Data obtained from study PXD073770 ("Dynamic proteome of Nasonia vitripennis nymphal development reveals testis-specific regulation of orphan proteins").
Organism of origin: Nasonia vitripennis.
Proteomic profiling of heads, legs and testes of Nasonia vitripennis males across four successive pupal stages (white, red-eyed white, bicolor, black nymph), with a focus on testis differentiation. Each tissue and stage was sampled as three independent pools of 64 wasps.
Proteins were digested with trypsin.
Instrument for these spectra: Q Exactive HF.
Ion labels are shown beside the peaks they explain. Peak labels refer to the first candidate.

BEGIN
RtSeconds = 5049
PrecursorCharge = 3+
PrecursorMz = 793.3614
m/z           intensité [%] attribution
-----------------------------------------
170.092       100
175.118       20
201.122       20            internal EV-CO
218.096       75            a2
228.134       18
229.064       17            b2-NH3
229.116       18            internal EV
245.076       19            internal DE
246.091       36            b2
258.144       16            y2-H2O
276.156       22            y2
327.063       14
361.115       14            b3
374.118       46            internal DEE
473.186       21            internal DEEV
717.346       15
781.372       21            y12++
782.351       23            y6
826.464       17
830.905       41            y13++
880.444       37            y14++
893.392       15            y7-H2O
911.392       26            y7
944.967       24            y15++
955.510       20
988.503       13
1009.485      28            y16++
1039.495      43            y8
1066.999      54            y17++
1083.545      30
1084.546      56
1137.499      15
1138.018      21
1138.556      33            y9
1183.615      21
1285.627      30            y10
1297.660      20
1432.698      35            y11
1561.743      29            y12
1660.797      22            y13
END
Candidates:
  NMDEEVVEFFVKEETFEEK: 99%
PTMs: none
Formula: C106H156N22O38S
Share of listed intensity explained: 67%
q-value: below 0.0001
Protein match: Eukaryotic translation initiation factor 3 subunit B (A0A7M7GFP2)
Protein positions: 686-704
Protein's organism: Nasonia vitripennis
Residues whose order the peaks leave open: N1-M2, E14-E17, E18-K19